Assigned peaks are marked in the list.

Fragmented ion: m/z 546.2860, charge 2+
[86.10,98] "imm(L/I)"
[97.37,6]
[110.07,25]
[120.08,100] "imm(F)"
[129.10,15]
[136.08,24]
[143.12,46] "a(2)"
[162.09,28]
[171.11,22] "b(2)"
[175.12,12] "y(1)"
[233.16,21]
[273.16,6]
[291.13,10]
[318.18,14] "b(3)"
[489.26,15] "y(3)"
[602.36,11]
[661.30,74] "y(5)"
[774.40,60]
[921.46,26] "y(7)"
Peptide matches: {"GIFLGDQWR": 0.99}
Modifications: none | Formula: C51H74N14O13 | Calculated mass: 1090.5560 Da | Precursor error: +1.3 ppm | Protein match: Pumilio homolog 1 (PUM1, Q14671) | Protein's organism: Homo sapiens

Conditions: The sample comes from Homo sapiens. Recorded for this sample: strain: MiaPaCa-2; material: cell lysate immunoprecipitate; genotype: GFP-NUPR1 overexpression; treatment: control (complete DMEM); time: 24 h; extract: anti-GFP immunoprecipitation (GFP-Trap). The protein sample was treated with trypsin for digestion. Spectra were acquired by HCD fragmentation; the instrument was Q Exactive Plus.